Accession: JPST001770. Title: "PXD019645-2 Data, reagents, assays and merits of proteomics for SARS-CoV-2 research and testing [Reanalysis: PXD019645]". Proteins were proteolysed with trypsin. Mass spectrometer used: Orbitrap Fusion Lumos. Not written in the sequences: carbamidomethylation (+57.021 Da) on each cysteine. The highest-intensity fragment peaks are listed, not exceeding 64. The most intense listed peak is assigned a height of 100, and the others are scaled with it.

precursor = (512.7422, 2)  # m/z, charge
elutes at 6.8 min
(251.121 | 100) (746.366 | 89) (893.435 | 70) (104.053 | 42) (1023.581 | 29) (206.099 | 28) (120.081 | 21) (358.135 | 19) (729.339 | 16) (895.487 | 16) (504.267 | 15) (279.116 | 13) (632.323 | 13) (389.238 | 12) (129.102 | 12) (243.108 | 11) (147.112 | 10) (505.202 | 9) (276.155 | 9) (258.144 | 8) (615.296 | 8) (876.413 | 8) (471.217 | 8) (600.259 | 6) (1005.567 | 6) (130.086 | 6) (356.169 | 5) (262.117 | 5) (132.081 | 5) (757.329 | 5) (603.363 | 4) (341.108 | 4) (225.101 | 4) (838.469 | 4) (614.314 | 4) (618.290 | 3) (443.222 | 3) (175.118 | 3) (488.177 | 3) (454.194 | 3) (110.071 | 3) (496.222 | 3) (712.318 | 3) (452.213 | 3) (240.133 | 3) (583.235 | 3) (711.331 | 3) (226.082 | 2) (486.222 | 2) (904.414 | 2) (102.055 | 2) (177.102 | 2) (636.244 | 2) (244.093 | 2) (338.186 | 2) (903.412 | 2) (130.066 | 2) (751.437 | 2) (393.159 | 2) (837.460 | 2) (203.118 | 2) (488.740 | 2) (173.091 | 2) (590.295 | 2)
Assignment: MFNQDIEK
Certainty: 0.99
PTMs: none
Elemental formula: C44H69N11O15S
Calculated monoisotopic mass: 1023.4695 Da
Error: +0.3 ppm
Matched intensity: 75%
Bonds covered: 7 of 7
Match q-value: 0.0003
Ion assignments:
(251.121 | 100)(a2) (746.366 | 89)(y6) (893.435 | 70)(y7) (104.053 | 42)(immonium M) (1023.581 | 29)(?) (206.099 | 28)(?) (120.081 | 21)(immonium F) (358.135 | 19)(int. NQD) (729.339 | 16)(y6-17) (895.487 | 16)(?) (504.267 | 15)(y4) (279.116 | 13)(b2) (632.323 | 13)(y5) (389.238 | 12)(y3) (129.102 | 12)(y1-18) (243.108 | 11)(int. NQ) (147.112 | 10)(y1) (505.202 | 9)(int. FNQD) (276.155 | 9)(y2) (258.144 | 8)(y2-18) (615.296 | 8)(y5-17) (876.413 | 8)(y7-17) (471.217 | 8)(int. NQDI) (600.259 | 6)(?) (1005.567 | 6)(?) (130.086 | 6)(y1-17) (356.169 | 5)(?) (262.117 | 5)(int. FN) (132.081 | 5)(?) (757.329 | 5)(?) (603.363 | 4)(?) (341.108 | 4)(?) (225.101 | 4)(?) (838.469 | 4)(?) (614.314 | 4)(y5-18) (618.290 | 3)(?) (443.222 | 3)(?) (175.118 | 3)(?) (488.177 | 3)(?) (454.194 | 3)(?) (110.071 | 3)(?) (496.222 | 3)(?) (712.318 | 3)(?) (452.213 | 3)(?) (240.133 | 3)(?) (583.235 | 3)(?) (711.331 | 3)(?) (226.082 | 2)(?) (486.222 | 2)(int. QDIE) (904.414 | 2)(?) (102.055 | 2)(immonium E) (177.102 | 2)(?) (636.244 | 2)(b5) (244.093 | 2)(int. QD) (338.186 | 2)(?) (903.412 | 2)(?) (130.066 | 2)(?) (751.437 | 2)(?) (393.159 | 2)(b3) (837.460 | 2)(?) (203.118 | 2)(?) (488.740 | 2)(?) (173.091 | 2)(?) (590.295 | 2)(?)